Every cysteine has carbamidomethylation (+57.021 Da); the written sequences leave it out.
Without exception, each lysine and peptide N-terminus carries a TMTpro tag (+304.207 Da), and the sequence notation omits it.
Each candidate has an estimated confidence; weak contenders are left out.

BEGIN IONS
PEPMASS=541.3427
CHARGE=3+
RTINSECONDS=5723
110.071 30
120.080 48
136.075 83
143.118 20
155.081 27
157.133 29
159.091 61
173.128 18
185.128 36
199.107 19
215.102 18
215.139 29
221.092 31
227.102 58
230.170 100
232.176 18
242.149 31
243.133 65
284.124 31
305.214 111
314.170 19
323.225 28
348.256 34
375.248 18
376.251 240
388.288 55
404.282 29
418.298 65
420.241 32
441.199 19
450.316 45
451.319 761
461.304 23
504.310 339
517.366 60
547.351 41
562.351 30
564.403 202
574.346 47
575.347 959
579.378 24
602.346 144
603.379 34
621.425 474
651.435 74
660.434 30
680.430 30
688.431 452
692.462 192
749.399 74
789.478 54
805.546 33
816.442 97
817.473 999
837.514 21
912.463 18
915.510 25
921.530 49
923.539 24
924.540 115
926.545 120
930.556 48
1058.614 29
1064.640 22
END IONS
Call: AQALELAGLK - almost certain
Precursor error: +0.2 ppm
Intensity explained: 73%
Cleavages seen: 9 of 9
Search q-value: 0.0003
Protein match: Proliferation marker protein Ki-67 (Mki67, E9PVX6)
Taxon: Mus musculus
Precursor neutral mass: 1621.006 Da
Order not shown by the fragments: none
Peak identities: b5 (817.473), b3 (575.347), y1 (451.319), y3 (621.425), b4 (688.431), b2 (504.310), b1 (376.251), y2 (564.403), y4 (692.462), intact tag (305.214), LE internal (243.133), a5 (789.478), b6 (930.556), a3 (547.351), AL internal (185.128), a1 (348.256), y5 (805.546), LAG internal (242.149), a4 (660.434), LE-CO internal (215.139), b8 (1058.614), AL-CO internal (157.133), ALE internal (314.170)

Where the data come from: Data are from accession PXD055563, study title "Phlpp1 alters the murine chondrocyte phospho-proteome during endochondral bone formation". The specimen is from Mus musculus. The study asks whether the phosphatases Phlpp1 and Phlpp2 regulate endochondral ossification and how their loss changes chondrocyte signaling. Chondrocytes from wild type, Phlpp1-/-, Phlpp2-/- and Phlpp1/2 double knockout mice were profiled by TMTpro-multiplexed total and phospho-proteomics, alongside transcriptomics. Conditions of this sample: material: chondrocytes; extract: total protein (unenriched); fraction: 01. The digest was prepared with trypsin. MS instrument: Orbitrap Fusion Lumos.